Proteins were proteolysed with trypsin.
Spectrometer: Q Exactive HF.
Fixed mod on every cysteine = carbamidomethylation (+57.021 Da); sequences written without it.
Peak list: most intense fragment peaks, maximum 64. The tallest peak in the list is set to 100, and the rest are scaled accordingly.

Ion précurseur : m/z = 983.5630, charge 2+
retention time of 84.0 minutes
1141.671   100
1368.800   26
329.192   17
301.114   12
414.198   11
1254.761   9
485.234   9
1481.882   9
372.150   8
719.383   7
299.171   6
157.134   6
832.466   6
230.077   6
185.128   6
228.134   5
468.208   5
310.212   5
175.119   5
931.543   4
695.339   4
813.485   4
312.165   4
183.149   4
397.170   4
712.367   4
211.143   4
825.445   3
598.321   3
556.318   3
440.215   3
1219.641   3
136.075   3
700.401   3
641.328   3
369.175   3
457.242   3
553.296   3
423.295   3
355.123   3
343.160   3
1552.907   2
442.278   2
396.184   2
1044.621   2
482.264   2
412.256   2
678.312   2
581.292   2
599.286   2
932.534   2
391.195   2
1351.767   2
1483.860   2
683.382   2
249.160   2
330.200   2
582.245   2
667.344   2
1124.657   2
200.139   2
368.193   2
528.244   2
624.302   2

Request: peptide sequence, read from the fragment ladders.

The 2+ precursor at m/z 983.5630 corresponds to a neutral mass of 1965.111 Da.

In the y series, reading runs from the C-terminus and begins at water plus a proton (19.018):
y1 175.119: +156.101 = R
y3 329.192: +154.073 = possibly G + P
y4 442.278: +113.086 = L/I
y5 556.318: +114.040 = N
y6 719.383: +163.065 = Y
y7 832.466: +113.083 = L/I
y8 931.543: +99.077 = V
y9 1044.621: +113.078 = L/I
y10 1141.671: +97.050 = P
y11 1254.761: +113.090 = L/I
y12 1368.800: +114.039 = N
y13 1481.882: +113.082 = L/I
y14 1552.907: +71.025 = A
From the final y ion to the full peptide (MH+): 413.21 = a gap (residues unknown)

We read the b series from the N-terminus, starting from a proton (1.007):
b2 185.128: +184.121 = possibly A + L/I
b3 299.171: +114.043 = N
b4 414.198: +115.027 = D
b5 485.234: +71.036 = A
b6 598.321: +113.087 = L/I
b7 712.367: +114.046 = N
b8 825.445: +113.078 = L/I

From these steps alone: {184.121}NDALNLPLVLYNL{154.073}R. L = Leu or Ile.

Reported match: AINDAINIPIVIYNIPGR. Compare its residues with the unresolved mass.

Gap 184.121 -> AI (184.121)
Gap 154.073 -> PG (154.074)
Total: 1965.105 Da calculated, 1965.111 Da from the precursor.

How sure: 99%
Fragment matches: immonium Y (136.075) | a2 (157.134) | y1 (175.119) | int(IP-28) (183.149) | b2 (185.128) | int(IN-28) (200.139) | int(IP) (211.143) | int(IN) (228.134) | int(ND) (230.077) | b3 (299.171) | int(NDA) (301.114) | int(PIV) (310.212) | y3-17 (312.165) | y3 (329.192) | int(IND) (343.160) | int(IYN) (391.195) | b4-18 (396.184) | b4-17 (397.170) | int(AINI) (412.256) | b4 (414.198) | int(IPIV) (423.295) | y4 (442.278) | a5 (457.242) | b5-17 (468.208) | b5 (485.234) | y5 (556.318) | b6-17 (581.292) | b6 (598.321) | b7-17 (695.339) | int(PIVIYN) (700.401) | b7 (712.367) | y6 (719.383) | b8 (825.445) | y7 (832.466) | y8 (931.543) | y9 (1044.621) | y10 (1141.671) | y11 (1254.761) | y12-17 (1351.767) | y12 (1368.800) | y13 (1481.882) | y14 (1552.907)